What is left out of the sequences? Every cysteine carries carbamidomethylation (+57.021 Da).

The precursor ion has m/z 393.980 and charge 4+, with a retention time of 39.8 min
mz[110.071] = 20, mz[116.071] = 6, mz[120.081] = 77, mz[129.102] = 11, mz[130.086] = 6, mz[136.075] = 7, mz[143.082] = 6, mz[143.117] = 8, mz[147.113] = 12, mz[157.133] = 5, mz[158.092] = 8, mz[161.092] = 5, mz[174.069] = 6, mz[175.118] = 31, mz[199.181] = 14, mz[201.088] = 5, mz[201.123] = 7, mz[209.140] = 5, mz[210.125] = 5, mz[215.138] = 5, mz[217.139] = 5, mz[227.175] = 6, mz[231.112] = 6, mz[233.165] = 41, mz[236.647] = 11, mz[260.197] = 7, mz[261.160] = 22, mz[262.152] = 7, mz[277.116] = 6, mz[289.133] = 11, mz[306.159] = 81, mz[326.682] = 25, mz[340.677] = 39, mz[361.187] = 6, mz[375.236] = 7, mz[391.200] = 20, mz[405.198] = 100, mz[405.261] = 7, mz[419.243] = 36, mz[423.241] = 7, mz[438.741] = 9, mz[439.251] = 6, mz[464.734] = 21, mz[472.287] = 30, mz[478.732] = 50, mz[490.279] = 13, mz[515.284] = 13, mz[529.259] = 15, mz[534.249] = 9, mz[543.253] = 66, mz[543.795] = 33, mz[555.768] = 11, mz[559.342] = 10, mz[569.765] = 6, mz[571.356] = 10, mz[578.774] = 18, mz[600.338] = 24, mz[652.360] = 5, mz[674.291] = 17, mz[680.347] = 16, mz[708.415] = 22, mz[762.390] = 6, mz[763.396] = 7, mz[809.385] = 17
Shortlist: {"IFILGPSHHVPLSR": "confident, 99%"}
PTMs: none
Matched intensity: 32%
Backbone bonds with an ion: 11 of 13
Stretches of unproven order: I1-F2, P6-S7
Fragment matches: [(120.081, "immonium F"), (233.165, "a2"), (543.795, "y10++"), (175.118, "y1"), (472.287, "y4"), (600.338, "y11++"), (708.415, "y6"), (261.160, "b2"), (110.071, "immonium H"), (515.284, "y9++"), (236.647, "y4++"), (571.356, "y5"), (158.092, "y1-NH3"), (375.236, "y3"), (423.241, "y7++"), (262.152, "y2")]
Probably co-isolated: SRLGEHEFEALMR [z=4] - y2 306.159, y3 419.243, y4 490.279, b6 680.347, b7 809.385

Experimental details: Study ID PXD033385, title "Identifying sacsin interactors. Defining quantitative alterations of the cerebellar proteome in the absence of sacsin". The study's record names Homo sapiens and Mus musculus. Experimental condition: strain: C57BL/6; material: cerebellum; genotype: wild type; extract: whole tissue lysate (8 M urea); method: Orbitrap Exploris 480. The digest was prepared with trypsin. Method used for fragmentation: HCD.